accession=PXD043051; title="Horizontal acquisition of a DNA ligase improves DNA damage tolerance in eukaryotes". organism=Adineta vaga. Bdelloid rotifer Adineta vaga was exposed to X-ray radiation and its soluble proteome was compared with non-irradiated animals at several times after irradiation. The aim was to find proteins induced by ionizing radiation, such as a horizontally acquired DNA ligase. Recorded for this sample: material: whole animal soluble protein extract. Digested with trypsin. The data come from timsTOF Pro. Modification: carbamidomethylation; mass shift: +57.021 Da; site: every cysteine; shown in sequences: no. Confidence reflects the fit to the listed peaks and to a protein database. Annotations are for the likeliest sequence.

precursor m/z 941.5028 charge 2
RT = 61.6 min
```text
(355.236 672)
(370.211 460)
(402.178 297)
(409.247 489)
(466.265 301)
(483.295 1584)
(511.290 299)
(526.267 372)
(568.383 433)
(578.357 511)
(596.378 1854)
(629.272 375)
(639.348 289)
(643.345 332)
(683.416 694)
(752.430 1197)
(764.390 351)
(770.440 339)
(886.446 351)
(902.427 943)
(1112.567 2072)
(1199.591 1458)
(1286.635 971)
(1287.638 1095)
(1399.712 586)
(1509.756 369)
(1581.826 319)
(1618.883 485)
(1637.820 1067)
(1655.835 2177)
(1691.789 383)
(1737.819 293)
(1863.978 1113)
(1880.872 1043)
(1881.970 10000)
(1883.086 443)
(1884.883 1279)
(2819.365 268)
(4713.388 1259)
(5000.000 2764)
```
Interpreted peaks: 409.25 is y3, 643.35 is y5, 902.43 is y8, 1112.57 is y10, 1199.59 is y11, 1286.64 is y12, 1399.71 is y13, 764.39 is y14(2+), 1655.84 is y15, 355.24 is b3, 483.30 is b4, 596.38 is b5, 683.42 is b6, 770.44 is b7, 1509.76 is y14-H2O, 1637.82 is y15-H2O, 466.27 is b4-NH3, 752.43 is b7-H2O, 568.38 is a5, 370.21 is int. IQQ, 1287.64 is y12+i
Interpretation: IIQQLSSPIGSDAYYVK
Estimated probability: 99%
Other possibilities: none
PTMs: none
Matched intensity: 47%
Bonds covered: 9 of 16
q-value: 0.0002
Neutral mass: 1880.991 Da